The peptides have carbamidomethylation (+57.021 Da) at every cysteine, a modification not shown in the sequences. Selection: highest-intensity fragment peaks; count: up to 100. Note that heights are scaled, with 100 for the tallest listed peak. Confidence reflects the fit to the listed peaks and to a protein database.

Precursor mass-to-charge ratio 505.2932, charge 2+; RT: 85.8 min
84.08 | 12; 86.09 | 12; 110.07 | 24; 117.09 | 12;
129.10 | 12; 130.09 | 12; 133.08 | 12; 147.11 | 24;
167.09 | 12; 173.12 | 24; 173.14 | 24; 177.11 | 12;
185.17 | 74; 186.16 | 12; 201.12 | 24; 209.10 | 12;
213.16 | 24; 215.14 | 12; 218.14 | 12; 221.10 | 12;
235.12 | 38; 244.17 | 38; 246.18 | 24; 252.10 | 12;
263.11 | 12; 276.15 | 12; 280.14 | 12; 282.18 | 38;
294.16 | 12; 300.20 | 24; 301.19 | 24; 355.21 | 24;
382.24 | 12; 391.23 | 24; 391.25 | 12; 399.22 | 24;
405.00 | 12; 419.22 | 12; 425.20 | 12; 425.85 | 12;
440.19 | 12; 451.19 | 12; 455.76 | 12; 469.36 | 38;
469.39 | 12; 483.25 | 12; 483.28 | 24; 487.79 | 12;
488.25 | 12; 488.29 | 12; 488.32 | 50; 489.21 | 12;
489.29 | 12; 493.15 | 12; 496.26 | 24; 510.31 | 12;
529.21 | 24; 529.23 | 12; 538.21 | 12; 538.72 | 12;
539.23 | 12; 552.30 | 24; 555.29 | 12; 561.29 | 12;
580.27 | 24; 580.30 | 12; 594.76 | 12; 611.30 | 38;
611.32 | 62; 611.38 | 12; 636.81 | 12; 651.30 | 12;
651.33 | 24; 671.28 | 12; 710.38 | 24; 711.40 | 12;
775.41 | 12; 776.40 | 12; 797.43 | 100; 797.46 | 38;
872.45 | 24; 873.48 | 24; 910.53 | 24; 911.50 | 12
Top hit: VISVGAGAHAK
Match confidence: 0.99
Chemical formula: C44H76N14O13
Error: +0.2 ppm
Share of listed intensity explained: 34%
Bonds covered: 8 of 10
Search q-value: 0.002
Peptide ends: one end was not made by the enzyme
Fragment matches:
84.08,Imm-K-17
110.07,Imm-H
129.10,y1-18
130.09,y1-17
147.11,y1
185.17,a2
201.12,y2-17
213.16,b2
218.14,y2
282.18,b3-18
300.20,b3
355.21,y3
399.22,y9^2
455.76,y10^2
483.28,y5
611.32,y7
710.38,y8
797.43,y9
910.53,y10

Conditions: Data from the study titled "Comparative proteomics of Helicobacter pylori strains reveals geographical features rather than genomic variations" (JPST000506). Sample details: organism: Helicobacter pylori. The proteins had been digested by trypsin.